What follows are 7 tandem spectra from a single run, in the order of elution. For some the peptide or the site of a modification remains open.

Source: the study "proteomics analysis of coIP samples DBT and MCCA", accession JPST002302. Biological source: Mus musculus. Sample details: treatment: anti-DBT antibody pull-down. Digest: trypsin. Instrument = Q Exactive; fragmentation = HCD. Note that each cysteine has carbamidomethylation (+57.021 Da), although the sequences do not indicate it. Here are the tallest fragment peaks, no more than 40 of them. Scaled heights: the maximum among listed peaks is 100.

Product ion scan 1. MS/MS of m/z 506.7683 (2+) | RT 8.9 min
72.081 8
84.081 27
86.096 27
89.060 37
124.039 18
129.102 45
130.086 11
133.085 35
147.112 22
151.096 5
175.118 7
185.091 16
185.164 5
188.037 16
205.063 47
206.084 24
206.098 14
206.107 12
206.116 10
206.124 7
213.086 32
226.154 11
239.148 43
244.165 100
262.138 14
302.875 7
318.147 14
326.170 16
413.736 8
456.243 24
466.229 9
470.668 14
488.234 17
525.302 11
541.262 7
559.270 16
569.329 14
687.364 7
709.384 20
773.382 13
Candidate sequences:
- (+26.02)-ADIKAPEDK - 85%
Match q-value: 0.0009; Residues whose order the peaks leave open: A1-D2, P6-E7
Assigned peaks: 147.11 y1, 262.14 y2, 488.23 y4, 559.27 y5, 687.36 y6, 213.09 b2, 326.17 b3, 525.30 b5, 129.10 y1-H2O, 130.09 y1-NH3, 541.26 y5-H2O, 185.09 a2, 84.08 immonium K-NH3, 86.10 immonium L/I

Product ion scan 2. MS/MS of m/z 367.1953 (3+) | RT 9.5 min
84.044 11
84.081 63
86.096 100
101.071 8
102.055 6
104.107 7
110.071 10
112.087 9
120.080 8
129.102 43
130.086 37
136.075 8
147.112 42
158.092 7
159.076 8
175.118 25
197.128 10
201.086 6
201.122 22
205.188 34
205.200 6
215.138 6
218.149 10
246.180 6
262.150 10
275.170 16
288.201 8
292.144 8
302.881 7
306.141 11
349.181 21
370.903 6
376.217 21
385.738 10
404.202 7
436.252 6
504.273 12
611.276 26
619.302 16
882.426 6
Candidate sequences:
- (+26.02)-SDRPELTGAK - 85%
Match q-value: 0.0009; Residues whose order the peaks leave open: S1-D2, R3-E5
Assigned peaks: 147.11 y1, 218.15 y2, 275.17 y3, 376.22 y4, 436.25 y8 2+, 611.28 b5, 306.14 b5 2+, 882.43 b8, 129.10 y1-H2O, 130.09 y1-NH3, 201.12 y2-NH3, 404.20 b7-H2O 2+, 201.09 a2, 159.08 int TG, 197.13 int LT-H2O, 215.14 int LT, 84.04 immonium E-H2O, 84.08 immonium K-NH3, 86.10 immonium L/I, 102.06 immonium E, 112.09 immonium R-NH3

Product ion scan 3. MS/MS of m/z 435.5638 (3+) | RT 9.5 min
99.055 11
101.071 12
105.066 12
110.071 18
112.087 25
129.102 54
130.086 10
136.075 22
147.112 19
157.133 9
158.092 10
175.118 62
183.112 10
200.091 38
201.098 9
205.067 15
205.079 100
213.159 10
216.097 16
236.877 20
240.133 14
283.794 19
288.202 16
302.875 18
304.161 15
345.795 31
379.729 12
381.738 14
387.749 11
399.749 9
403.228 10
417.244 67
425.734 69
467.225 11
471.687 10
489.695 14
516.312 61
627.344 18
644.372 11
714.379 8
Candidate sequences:
- EKGSTASQVLQ(+0.98)R - 90%
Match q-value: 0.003; Residues whose order the peaks leave open: E1-S7
Assigned peaks: 175.12 y1, 304.16 y2, 417.24 y3, 516.31 y4, 644.37 y5, 158.09 y1-NH3, 627.34 y5-NH3, 714.38 y6-NH3, 240.13 b2-H2O, 101.07 immonium Q, 112.09 immonium R-NH3

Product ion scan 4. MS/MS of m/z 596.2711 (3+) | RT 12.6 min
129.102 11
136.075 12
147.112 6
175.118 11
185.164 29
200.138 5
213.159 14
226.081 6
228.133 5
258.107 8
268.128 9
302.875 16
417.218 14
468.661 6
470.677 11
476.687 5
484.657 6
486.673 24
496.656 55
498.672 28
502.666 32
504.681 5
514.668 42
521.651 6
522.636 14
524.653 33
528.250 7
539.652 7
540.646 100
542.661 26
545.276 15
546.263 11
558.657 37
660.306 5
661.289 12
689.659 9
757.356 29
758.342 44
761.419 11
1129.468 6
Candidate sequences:
- LVAGEMGQ(+0.98)NEPDQGGQR - 30%
- LVAGEMGQN(+0.98)EPDQGGQR - 25%
- LVAGEMGQNEPDQ(+0.98)GGQR - 25%
Assigned peaks, assuming the first: 175.12 y1, 417.22 y4, 545.28 y5, 660.31 y6, 757.36 y7, 213.16 b2, 528.25 y5-NH3, 185.16 a2

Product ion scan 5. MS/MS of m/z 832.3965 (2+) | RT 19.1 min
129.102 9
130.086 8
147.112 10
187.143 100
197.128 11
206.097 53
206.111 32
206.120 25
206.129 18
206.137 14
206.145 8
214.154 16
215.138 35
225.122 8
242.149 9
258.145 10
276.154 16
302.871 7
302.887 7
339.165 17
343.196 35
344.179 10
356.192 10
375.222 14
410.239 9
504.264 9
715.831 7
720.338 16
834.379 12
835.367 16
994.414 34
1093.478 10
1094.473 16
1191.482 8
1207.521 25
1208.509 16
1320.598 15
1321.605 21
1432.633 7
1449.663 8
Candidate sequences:
- TIQLN(+0.98)VCNSEEVEK - 80%
- TIQ(+0.98)LNVCNSEEVEK - 10%
Assigned peaks, assuming the first: 147.11 y1, 276.15 y2, 375.22 y3, 504.26 y4, 720.34 y6, 834.38 y7, 994.41 y8, 1093.48 y9, 1208.51 y10, 215.14 b2, 343.20 b3, 129.10 y1-H2O, 130.09 y1-NH3, 258.15 y2-H2O, 1191.48 y10-NH3, 1432.63 y12-NH3, 197.13 b2-H2O, 187.14 a2, 214.15 int IQ-CO, 242.15 int IQ

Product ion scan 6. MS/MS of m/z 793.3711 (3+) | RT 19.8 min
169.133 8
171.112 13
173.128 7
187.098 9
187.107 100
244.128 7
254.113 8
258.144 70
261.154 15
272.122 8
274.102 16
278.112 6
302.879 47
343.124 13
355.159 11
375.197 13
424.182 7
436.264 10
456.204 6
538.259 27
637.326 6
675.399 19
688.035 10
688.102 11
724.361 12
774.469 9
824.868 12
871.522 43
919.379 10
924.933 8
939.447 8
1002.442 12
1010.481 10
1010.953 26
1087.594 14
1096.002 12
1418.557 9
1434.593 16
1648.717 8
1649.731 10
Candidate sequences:
- APDATADMGRHEFTYALM(+15.99)PHK at M+3 - 20%
- APDATADM(+15.99)GRHEFTYALMPHK at M+3 - 15%
Assigned peaks, assuming the first: 924.93 y15 2+, 1010.95 y17 2+, 355.16 b4, 456.20 b5, 1002.44 y17-NH3 2+

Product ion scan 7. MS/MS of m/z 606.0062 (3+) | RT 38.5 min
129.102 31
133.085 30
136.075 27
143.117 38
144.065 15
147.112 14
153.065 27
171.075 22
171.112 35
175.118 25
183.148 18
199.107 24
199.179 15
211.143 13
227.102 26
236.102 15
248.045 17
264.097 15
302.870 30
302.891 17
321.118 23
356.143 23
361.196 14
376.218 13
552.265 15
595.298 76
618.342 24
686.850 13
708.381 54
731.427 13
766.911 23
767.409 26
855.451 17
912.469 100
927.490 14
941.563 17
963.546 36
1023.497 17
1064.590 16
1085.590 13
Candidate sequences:
- GLLPEELTPLILETQK + a sodium ion in place of a proton (+21.982 Da) (site open) - 40%
Assigned peaks: 147.11 y1, 376.22 y3, 618.34 y5, 731.43 y6, 941.56 y8, 766.91 y13 2+, 171.11 b2, 1085.59 b10, 129.10 y1-H2O, 143.12 a2, 767.41 y13 2+ M+1